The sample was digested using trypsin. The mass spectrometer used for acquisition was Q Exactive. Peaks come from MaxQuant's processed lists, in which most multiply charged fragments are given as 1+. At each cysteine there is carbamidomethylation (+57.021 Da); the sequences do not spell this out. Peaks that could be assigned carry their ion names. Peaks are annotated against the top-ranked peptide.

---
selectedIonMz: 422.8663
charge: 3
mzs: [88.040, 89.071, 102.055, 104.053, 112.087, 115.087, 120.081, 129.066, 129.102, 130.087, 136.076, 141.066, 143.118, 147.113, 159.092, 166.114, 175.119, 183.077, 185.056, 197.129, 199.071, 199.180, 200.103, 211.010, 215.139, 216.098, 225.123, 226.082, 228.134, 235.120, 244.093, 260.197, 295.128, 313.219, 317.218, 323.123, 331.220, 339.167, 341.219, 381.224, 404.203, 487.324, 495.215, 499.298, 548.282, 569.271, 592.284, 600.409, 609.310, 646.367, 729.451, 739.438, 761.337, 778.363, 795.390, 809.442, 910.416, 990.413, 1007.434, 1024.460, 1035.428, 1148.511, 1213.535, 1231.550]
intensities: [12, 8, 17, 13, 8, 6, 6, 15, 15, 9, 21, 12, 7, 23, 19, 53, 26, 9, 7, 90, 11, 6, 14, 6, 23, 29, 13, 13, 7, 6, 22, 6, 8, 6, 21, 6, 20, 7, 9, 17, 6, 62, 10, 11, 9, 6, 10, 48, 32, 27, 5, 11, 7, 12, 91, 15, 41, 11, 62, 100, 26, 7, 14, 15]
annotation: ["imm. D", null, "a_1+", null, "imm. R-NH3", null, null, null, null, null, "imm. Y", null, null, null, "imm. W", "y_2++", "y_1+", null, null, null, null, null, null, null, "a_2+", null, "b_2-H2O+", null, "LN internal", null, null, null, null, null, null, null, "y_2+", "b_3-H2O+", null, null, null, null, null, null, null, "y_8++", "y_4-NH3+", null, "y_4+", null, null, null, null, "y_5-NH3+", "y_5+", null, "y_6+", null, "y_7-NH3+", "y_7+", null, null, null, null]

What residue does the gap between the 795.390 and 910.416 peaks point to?
gap=115.026; residue=aspartate (D); residue mass=115.027

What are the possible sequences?
1) ELNDWYDRR (99%)

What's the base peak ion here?
The identity of the m/z 1024.460 peak is y_7+: the last 7 residues (NDWYDRR), charge 1+.

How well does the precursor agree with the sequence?
Expected m/z 422.8669; deviation -1.4 ppm.